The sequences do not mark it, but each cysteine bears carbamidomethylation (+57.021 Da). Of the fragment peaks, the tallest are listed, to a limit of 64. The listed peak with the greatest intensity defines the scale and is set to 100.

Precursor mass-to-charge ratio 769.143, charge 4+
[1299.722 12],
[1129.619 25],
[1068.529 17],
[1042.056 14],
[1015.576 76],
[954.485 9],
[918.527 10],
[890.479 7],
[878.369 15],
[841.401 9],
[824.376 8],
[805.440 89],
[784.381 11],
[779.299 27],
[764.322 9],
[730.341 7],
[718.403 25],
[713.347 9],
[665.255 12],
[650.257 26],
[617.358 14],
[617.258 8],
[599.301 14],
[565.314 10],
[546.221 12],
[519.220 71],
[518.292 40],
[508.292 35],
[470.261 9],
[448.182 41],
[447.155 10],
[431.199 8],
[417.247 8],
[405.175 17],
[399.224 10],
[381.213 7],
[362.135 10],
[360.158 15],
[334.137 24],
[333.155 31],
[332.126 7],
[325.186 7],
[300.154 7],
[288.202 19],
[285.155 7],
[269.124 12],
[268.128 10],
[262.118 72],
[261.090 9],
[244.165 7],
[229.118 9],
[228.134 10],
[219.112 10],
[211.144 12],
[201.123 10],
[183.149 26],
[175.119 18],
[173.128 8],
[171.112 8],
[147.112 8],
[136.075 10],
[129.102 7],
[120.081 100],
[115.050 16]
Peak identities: 175.119 y1+ +R, 288.202 y2+ +L, 417.247 y3+ +E, 518.292 y4+ +T, 617.358 y5+ +V, 718.403 y6+ +T, 805.440 y7+ +S, 918.527 y8+ +I, 1015.576 y9+ +P, 508.292 y9++, 1129.619 y10+ +N, 565.314 y10++, 1299.722 y12+ +GL, 1042.056 y20++, 115.050 b1+ +[+43.0058]-A, 262.118 b2+ +F, 333.155 b3+ +A, 448.182 b4+ +D, 519.220 b5+ +A, 650.257 b6+ +M, 779.299 b7+ +E, 878.369 b8+ +V, 890.479 y17-H2O++, 171.112 GL internal, 173.128 IS-CO internal, 183.149 IP-CO internal, 201.123 IS internal, 211.144 IP internal, 219.112 FA internal, 228.134 LN internal, 229.118 EV internal, 261.090 ME internal, 285.155 GLN internal, 325.186 LNP internal, 332.126 AME internal, 334.137 FAD internal, 360.158 MEV internal, 399.224 IPST internal, 405.175 FADA internal, 447.155 DAME internal, 470.261 PSTLA internal, 599.301 PSTLAE internal, 120.081 Imm-F
ID: [+43.0058]-AFADAMEVIPSTLAENAGLNPISTVTELR
P(correct): 99%
PTMs: carbamylation on the N-terminus
Elemental formula: C133H217N35O46S
Monoisotopic mass: 3072.5438 Da
Explained intensity: 84%
Cleavages seen: 20 of 28
Protein match: T-complex protein 1 subunit delta (CCT4, P50991)
Location: 453-481
Taxon: Homo sapiens
Precursor neutral mass: 3072.543 Da
Residues the ladder does not order: P10-A17, G18-L19

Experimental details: The sample was taken from Homo sapiens. Proteolytic enzyme: trypsin. MS2 fragmentation method: HCD.